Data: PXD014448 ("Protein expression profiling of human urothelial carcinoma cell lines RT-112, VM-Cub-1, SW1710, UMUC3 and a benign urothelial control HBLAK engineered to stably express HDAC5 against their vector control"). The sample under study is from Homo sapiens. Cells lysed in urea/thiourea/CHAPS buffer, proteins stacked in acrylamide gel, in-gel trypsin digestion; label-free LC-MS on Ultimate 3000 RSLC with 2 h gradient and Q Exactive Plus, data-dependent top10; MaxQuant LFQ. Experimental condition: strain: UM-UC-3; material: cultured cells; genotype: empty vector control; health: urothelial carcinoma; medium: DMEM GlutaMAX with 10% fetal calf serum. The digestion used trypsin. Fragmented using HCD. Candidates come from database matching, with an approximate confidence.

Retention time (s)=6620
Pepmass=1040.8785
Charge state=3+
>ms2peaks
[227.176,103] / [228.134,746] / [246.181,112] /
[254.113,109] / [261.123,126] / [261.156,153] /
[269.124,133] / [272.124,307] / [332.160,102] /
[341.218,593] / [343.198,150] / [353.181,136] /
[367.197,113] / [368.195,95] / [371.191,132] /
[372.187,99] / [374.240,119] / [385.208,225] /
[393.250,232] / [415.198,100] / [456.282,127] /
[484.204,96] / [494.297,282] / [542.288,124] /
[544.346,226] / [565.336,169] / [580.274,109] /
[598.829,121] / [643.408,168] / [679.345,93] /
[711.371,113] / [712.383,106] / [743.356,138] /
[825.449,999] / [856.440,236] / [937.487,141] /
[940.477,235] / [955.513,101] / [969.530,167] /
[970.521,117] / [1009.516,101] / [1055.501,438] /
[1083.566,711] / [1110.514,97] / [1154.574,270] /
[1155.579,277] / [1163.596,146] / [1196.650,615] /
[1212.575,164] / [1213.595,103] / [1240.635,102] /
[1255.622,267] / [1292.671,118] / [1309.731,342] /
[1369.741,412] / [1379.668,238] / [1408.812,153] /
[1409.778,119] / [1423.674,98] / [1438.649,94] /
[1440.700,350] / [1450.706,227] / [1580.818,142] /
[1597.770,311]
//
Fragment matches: y7 = 825.45; b2 = 228.13; b3 = 341.22; y9 = 1055.50; y13 = 1440.70; int. VGD = 272.12; y4 = 494.30; y10 iso1 = 1155.58; y10 = 1154.57; y11 = 1255.62; y8 = 940.48; y3 = 393.25; int. LVGD = 385.21; y5 = 565.34; int. VGDV = 371.19; int. PY = 261.12; b12 = 1409.78; y6-17 = 711.37; y2 = 246.18; int. PYATF = 580.27; b6 = 712.38; int. II = 227.18; int. PYA = 332.16; b8 = 955.51; y13-17 = 1423.67; int. PYATFV = 679.35
Call: NIILEEGK[Carboxymethyl]EILVGDVGQTVDDPYATFVK
Confidence: 35%
Not ruled out: none
Precursor neutral mass: 3119.614 Da